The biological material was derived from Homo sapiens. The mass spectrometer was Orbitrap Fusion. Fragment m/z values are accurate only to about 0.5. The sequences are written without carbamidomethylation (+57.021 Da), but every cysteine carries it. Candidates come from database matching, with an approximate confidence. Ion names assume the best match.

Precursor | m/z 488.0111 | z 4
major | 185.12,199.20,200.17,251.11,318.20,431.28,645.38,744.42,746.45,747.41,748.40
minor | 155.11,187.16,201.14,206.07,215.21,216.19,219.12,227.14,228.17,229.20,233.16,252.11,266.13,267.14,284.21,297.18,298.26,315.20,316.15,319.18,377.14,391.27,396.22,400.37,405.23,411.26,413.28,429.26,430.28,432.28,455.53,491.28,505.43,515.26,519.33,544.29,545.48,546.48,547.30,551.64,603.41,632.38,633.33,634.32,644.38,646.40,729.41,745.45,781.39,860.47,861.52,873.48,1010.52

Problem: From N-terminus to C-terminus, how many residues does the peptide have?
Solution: Residue count: 16.

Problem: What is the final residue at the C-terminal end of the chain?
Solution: Arginine (R).

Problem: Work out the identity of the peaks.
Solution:
  185.12 y1 +R(+10)
  284.21 y2 +V
  431.28 y3 +F
  216.19 y3(2+)
  544.29 y4 +I
  645.38 y5 +T
  744.42 y6 +V
  873.48 y7 +E
  1010.52 y8 +H
  515.26 y13(3+)
  603.41 b10(2+)
  266.13 y2-18
  413.28 y3-18
  251.11 a2
  432.28 y3+i
  646.40 y5+i

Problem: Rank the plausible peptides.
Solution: DYQGPLK(+8)EHEVTIFVR(+10), 99%

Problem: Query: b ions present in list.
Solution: b10.